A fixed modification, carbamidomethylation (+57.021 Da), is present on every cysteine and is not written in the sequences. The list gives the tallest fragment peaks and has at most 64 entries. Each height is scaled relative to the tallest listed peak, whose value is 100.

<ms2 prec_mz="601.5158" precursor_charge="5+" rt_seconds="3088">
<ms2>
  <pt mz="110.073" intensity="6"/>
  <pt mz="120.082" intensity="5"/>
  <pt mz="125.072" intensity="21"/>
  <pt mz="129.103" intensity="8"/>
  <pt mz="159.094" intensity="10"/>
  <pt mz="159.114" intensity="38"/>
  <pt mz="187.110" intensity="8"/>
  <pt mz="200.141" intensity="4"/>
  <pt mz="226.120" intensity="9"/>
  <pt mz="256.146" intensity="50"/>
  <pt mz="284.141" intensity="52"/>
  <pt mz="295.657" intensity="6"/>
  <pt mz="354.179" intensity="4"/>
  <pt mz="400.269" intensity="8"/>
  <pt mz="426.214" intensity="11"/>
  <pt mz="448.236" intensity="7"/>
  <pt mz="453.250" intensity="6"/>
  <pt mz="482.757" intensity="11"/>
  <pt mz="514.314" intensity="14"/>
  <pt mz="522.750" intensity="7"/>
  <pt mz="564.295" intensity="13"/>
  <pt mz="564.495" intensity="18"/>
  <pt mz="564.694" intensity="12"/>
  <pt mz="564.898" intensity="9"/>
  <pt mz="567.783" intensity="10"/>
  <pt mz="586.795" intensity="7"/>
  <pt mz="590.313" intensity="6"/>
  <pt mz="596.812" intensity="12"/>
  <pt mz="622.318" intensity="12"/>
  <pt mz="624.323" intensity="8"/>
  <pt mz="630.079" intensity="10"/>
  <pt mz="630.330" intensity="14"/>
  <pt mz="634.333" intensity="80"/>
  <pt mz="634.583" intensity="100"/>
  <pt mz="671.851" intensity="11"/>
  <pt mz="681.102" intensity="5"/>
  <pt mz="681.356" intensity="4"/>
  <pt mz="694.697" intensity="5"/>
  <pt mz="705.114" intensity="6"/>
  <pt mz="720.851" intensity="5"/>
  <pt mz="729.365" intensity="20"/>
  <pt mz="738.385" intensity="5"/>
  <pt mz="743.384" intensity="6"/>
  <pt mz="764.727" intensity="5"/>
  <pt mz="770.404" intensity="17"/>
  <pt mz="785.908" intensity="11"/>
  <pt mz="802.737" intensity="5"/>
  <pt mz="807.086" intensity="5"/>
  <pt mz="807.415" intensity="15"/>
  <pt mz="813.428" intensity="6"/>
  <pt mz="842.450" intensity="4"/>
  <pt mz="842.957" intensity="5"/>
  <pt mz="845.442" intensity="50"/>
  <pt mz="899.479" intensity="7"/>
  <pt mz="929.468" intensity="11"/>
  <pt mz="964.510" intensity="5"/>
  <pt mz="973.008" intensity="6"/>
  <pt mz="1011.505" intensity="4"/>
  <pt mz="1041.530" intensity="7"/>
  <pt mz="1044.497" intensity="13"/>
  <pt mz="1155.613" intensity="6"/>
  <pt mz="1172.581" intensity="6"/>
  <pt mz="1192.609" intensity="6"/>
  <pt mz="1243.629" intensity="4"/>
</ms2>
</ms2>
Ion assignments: 400.269 (y3 +PRK) | 514.314 (y4 +N) | 743.384 (y6 +ND) | 929.468 (y7 +W) | 1044.497 (y8 +D) | 522.750 (y8++) | 1172.581 (y9 +K) | 586.795 (y9++) | 1243.629 (y10 +A) | 622.318 (y10++) | 671.851 (y11++ +V) | 448.236 (y11+++) | 729.365 (y12++ +D) | 785.908 (y13++ +L) | 842.450 (y14++ +L) | 899.479 (y15++ +N) | 973.008 (y16++ +F) | 1041.530 (y17++ +H) | 694.697 (y17+++) | 770.404 (y20+++ +GAV) | 845.442 (y22+++ +PQ) | 564.295 (y24^5 +PW) | 187.110 (b2 +SV) | 129.103 (y1-H2O) | 720.851 (y12-NH3++) | 159.114 (a2) | 354.179 (internal-PQGA) | 453.250 (internal-PQGAV) | 590.313 (internal-PQGAVH) | 110.073 (Imm-H) | 120.082 (Imm-F) | 159.094 (Imm-W) | 564.495 (y24^5 M+1) | 564.694 (y24^5 M+2) | 564.898 (y24^5 M+3) | 842.957 (y14++ M+1)
Candidate: SVPWPQGAVHFNLLDVAKDWNDNPRK (99%)
Modifications: none | Theoretical neutral mass: 3002.5151 Da | Mass error: +9.1 ppm | Explained intensity: 45% | Protein's organism: Homo sapiens | Observed mass: 3002.543 Da | Stretches of unproven order: S1-V2, P3-W4, P5-Q6, G7-V9, N21-D22, P24-K26

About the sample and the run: Derived from Homo sapiens. Protein cleavage by trypsin. The data were collected using HCD fragmentation.